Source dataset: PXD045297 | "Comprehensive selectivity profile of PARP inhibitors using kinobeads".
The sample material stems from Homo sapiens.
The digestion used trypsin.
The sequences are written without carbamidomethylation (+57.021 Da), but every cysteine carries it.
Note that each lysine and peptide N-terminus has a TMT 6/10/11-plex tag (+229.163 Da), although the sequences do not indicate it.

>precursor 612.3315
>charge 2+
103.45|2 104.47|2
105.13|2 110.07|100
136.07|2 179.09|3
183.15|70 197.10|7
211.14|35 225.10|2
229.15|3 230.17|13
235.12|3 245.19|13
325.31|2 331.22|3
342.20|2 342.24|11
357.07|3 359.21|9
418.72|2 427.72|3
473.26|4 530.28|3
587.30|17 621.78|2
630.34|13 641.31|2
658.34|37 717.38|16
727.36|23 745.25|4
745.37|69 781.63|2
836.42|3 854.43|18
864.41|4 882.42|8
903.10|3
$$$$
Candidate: ENGGASHPLL
Conf.: 99%
Formula: C50[13C]4H87N14[15N]O17
Calculated mass: 1222.6509 Da
Error: -2.0 ppm
Intensity explained: 91%
Bond coverage: 8 of 9
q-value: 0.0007
From protein: Ephrin type-B receptor 4 (EPHB4, P54760)
Location: 890-899
Neutral mass: 1222.648 Da
Cleavage: one end was not made by the enzyme
Fragment ions:
245.19,y2 +LL
342.24,y3 +P
359.21,b1 +E
473.26,b2 +N
530.28,b3 +G
587.30,b4 +G
658.34,b5 +A
745.37,b6 +S
882.42,b7 +H
641.31,b5-NH3
727.36,b6-H2O
864.41,b7-H2O
331.22,a1
630.34,a5
717.38,a6
854.43,a7
183.15,int. PL-CO
211.14,int. PL
235.12,int. HP
110.07,imm. H
230.17,cleaved tag